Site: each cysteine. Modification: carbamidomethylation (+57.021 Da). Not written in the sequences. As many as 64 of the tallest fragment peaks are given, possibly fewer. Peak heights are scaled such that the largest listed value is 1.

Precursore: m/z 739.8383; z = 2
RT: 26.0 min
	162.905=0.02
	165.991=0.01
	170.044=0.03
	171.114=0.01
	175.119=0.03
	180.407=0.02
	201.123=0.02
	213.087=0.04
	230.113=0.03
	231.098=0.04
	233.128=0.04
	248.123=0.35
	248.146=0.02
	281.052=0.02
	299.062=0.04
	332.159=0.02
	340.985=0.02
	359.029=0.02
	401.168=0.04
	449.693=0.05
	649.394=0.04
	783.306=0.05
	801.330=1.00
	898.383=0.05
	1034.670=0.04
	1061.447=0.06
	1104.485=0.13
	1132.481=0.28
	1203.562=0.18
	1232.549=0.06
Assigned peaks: 248.12 y2 | 801.33 b7 | 401.17 b7²⁺ | 898.38 b8 | 449.69 b8²⁺ | 1061.45 b9 | 1132.48 b10 | 230.11 y2-H2O | 231.10 y2-NH3 | 1104.49 a10 | 171.11 internal AV | 201.12 internal VT | 213.09 internal DP | 332.16 internal PYA
Potential peptides:
- RPSANCDPYAVTQ | 90%
Modifications: only the fixed ones | Theoretical neutral mass: 1477.6620 Da | Precursor error: +0.0 ppm | Share of listed intensity explained: 77% | Bond coverage: 5 of 12 | Observed mass: 1477.662 Da | Specificity: one end was not made by the enzyme | Residues the ladder does not order: R1-D7, T12-Q13

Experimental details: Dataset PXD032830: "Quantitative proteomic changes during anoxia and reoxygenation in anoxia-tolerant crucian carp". The study asks how the proteome of the anoxia-tolerant crucian carp responds to anoxia and reoxygenation. Brain, heart and liver from fish kept in normoxia, five days of anoxia, or five days of anoxia plus one day of reoxygenation (six fish per group) were analysed by label-free proteomics. Conditions of this sample: organism: Carassius carassius. Proteins were proteolysed with trypsin. The experiment used Q Exactive as its mass spectrometer.